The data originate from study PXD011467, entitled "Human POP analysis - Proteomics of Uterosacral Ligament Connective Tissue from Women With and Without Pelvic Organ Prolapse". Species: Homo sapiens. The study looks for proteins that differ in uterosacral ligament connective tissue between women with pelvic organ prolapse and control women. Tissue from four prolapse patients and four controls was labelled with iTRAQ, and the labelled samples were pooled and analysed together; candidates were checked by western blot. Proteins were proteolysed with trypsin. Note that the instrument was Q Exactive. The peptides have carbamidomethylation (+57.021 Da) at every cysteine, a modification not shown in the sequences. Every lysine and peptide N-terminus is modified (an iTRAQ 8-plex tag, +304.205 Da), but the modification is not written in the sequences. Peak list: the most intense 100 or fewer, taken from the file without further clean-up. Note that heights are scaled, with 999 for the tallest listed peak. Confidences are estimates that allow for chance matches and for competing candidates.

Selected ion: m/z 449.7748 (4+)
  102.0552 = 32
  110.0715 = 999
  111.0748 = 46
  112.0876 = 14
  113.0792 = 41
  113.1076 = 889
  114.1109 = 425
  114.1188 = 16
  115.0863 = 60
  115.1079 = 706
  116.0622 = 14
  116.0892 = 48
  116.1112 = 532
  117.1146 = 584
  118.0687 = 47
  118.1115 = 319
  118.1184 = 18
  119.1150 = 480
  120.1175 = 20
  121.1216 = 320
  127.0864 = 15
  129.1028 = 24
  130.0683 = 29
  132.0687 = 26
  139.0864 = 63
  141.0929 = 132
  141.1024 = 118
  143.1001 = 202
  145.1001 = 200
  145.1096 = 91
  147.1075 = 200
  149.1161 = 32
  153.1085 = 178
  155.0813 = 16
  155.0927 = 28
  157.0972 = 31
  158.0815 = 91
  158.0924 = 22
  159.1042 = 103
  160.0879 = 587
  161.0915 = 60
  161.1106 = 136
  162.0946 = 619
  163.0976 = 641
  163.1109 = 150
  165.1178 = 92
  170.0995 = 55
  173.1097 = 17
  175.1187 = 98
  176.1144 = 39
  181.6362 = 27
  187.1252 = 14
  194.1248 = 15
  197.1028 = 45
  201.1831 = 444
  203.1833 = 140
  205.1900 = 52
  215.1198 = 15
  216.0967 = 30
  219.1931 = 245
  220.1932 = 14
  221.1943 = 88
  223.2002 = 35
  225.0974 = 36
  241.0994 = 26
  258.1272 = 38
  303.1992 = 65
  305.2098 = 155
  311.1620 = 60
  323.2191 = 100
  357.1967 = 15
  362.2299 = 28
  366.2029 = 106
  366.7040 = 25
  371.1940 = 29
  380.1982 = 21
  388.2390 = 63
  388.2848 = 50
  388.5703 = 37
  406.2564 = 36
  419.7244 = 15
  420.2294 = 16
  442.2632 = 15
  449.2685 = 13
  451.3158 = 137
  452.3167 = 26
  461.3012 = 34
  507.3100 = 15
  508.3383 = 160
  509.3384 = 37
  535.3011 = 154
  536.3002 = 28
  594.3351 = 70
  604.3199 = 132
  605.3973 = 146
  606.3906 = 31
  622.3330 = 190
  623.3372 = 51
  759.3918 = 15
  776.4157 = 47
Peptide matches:
1. TESHKPGK | fair
Precursor neutral mass: 1795.070 Da
Peak labels:
102.0552,immonium E
110.0715,immonium H
111.0748,immonium H M+1
113.1076,reporter
114.1109,reporter
114.1188,reporter
115.1079,reporter
116.1112,reporter
117.1146,reporter
118.1115,reporter
118.1184,reporter
119.1150,reporter
120.1175,reporter
121.1216,reporter
303.1992,y3++
305.2098,intact tag
371.1940,b4-H2O++
380.1982,b4++
406.2564,b1+
507.3100,a2+
508.3383,y2+
509.3384,y2+ M+1
535.3011,b2+
536.3002,b2+ M+1
594.3351,a3+
604.3199,b3-H2O+
622.3330,b3+
623.3372,b3+ M+1
759.3918,b4+